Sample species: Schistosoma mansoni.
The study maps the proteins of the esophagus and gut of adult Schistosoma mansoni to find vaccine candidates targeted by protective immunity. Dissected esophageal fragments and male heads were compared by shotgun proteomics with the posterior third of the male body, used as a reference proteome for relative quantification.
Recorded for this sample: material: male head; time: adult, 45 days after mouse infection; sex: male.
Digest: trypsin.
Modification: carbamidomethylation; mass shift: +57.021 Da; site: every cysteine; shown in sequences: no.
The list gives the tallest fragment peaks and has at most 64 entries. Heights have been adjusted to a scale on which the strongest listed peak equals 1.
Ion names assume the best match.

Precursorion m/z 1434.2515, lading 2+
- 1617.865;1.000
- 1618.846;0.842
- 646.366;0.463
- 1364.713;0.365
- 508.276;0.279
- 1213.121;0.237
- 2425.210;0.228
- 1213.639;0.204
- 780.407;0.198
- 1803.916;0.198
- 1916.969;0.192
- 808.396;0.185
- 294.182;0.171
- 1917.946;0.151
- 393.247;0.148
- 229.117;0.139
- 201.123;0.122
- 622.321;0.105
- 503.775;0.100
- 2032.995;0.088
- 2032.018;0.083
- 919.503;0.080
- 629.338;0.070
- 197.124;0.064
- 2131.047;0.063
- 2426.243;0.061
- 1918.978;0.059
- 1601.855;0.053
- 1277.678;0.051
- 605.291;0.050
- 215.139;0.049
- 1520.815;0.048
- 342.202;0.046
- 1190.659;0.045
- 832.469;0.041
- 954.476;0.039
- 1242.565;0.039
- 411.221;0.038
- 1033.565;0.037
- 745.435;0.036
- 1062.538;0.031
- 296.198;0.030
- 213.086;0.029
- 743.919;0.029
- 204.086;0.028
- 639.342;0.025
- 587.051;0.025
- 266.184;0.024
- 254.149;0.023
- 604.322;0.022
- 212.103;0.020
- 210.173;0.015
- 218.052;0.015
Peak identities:
m/z 201.123: a2
m/z 212.103: internal PN
m/z 215.139: internal LT
m/z 229.117: b2
m/z 254.149: internal PGV
m/z 294.182: internal PPV
m/z 296.198: internal PVV
m/z 342.202: b3
m/z 393.247: internal PPVV
m/z 411.221: internal PVVD
m/z 508.276: internal PPVVD
m/z 622.321: internal PPVVDN
m/z 629.338: y5-NH3
m/z 646.366: y5
m/z 745.435: y6
m/z 832.469: y7
m/z 919.503: y8
m/z 1190.659: y11
m/z 1213.121: y23++
m/z 1277.678: y12
m/z 1364.713: y13
m/z 1520.815: y15
m/z 1617.865: y16
m/z 1803.916: y17
m/z 1917.946: y18
m/z 2032.995: y19
m/z 2425.210: y23
Candidate peptides:
1. DILTPPVVDNWPGVSSSALSSVPNFLR | 99%
PTMs: none; Chemical formula: C130H203N33O40; Precursor error: +0.7 ppm; Matched intensity: 63%; Precursor neutral mass: 2866.488 Da; Residues the ladder does not order: D1-I2, P5-V8, G13-V14, S17-L19, P23-R27